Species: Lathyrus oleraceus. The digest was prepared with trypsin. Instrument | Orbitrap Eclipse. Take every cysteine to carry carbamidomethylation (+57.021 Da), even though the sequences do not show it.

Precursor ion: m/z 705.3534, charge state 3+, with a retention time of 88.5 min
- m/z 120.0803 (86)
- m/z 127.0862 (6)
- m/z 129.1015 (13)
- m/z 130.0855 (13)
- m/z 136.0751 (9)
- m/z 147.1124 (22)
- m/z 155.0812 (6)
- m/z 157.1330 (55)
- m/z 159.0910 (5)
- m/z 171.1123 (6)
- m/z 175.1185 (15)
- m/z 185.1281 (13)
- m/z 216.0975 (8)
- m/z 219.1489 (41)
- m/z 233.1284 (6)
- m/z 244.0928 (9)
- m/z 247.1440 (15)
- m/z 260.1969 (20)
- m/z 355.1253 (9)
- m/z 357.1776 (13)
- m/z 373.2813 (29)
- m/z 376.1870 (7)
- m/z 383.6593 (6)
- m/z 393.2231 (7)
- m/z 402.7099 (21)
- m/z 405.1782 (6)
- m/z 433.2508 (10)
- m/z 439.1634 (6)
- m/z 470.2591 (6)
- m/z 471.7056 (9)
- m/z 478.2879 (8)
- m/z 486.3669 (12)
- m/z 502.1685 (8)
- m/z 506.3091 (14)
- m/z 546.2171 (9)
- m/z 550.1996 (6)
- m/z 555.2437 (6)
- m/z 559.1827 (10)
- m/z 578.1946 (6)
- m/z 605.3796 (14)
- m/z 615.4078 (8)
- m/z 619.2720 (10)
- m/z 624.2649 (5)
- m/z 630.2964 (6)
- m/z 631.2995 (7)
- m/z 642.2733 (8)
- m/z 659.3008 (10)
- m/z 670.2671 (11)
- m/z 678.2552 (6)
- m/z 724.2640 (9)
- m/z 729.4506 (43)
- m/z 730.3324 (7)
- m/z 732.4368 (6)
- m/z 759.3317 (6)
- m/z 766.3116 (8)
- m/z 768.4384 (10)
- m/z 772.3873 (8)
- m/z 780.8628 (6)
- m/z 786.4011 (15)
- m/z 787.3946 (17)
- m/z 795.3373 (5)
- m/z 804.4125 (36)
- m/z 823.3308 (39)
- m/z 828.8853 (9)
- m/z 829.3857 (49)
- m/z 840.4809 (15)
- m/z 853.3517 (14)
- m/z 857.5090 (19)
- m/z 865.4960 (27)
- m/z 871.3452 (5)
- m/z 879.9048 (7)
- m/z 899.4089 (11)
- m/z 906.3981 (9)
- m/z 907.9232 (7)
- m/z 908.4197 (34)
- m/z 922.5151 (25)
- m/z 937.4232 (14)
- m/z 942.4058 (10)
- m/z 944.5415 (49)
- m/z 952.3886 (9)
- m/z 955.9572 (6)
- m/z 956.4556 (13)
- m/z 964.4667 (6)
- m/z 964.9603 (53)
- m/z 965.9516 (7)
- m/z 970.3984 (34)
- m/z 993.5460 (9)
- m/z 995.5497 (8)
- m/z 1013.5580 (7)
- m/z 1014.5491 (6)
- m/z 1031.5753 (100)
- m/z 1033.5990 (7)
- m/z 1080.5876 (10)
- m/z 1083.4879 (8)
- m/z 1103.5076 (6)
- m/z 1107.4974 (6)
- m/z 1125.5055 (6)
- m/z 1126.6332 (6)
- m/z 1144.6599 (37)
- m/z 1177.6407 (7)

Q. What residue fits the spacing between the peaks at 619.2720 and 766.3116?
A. Measured gap 147.0396 versus residue mass 147.0354: a match to methionine (M) with oxidation.

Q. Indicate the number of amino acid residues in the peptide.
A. 18 residues in total.

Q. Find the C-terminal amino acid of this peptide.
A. K, that is, lysine.

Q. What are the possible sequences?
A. VFEQDM[Oxidation]GFLSSQNEILLK
Probability: 0.99

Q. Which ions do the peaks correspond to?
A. {"120.0803": "immonium F", "129.1015": "y(1)-H2O+", "130.0855": "y(1)-NH3+", "147.1124": "y(1)+", "216.0975": "internal SQ", "219.1489": "a(2)+", "244.0928": "internal QD", "247.1440": "b(2)+", "260.1969": "y(2)+", "357.1776": "internal NEI", "373.2813": "y(3)+", "376.1870": "b(3)+", "405.1782": "internal FEQ", "470.2591": "internal NEIL", "486.3669": "y(4)+", "615.4078": "y(5)+", "619.2720": "b(5)+", "729.4506": "y(6)+", "759.3317": "b(7)-CH4SO+", "766.3116": "b(6)+", "795.3373": "a(7)+", "823.3308": "b(7)+", "840.4809": "y(7)-NH3+", "857.5090": "y(7)+", "906.3981": "b(8)-CH4SO+", "942.4058": "a(8)+", "944.5415": "y(8)+", "952.3886": "b(8)-H2O+", "970.3984": "b(8)+", "1013.5580": "y(9)-H2O+", "1014.5491": "y(9)-NH3+", "1031.5753": "y(9)+", "1083.4879": "b(9)+", "1144.6599": "y(10)+"}
Probably mixed in: GPLPASPSDDPSAGPYVLAFR (3+), giving b(2)+ 155.0812, y(1)+ 175.1185, y(3)+ 393.2231, y(4)+ 506.3091, y(5)+ 605.3796, y(6)+ 768.4384, y(7)+ 865.4960, y(8)+ 922.5151, b(10)+ 937.4232, y(9)+ 993.5460, y(10)+ 1080.5876, y(11)+ 1177.6407